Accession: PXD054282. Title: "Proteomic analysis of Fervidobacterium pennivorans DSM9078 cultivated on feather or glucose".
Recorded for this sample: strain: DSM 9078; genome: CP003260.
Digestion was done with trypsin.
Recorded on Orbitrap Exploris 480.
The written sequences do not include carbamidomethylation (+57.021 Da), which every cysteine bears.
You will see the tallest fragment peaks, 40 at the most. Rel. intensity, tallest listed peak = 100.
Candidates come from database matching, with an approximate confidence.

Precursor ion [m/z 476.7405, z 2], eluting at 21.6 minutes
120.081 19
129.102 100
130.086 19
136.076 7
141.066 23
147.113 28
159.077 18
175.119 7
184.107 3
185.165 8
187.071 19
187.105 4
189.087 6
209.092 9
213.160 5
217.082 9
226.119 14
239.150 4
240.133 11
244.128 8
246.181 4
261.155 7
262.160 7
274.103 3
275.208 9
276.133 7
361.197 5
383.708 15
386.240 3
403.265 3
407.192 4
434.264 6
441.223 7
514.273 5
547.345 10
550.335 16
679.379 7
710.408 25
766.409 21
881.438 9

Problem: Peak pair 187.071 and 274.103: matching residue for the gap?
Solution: Gap: 87.032 | Match: serine (S) | Residue mass: 87.032

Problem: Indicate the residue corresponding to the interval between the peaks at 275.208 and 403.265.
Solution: Observed difference: 128.057. Matching residue: glutamine (Q). Residue mass: 128.059.

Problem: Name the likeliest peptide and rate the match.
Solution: ADSEFQKK (confident, 99%)

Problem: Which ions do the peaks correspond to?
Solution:
m/z 147.113: y1
m/z 275.208: y2
m/z 403.265: y3
m/z 550.335: y4
m/z 679.379: y5
m/z 766.409: y6
m/z 383.708: y6^2
m/z 881.438: y7
m/z 441.223: y7^2
m/z 187.071: b2
m/z 274.103: b3
m/z 129.102: y1-H2O
m/z 130.086: y1-NH3
m/z 386.240: y3-NH3
m/z 159.077: a2
m/z 120.081: imm. F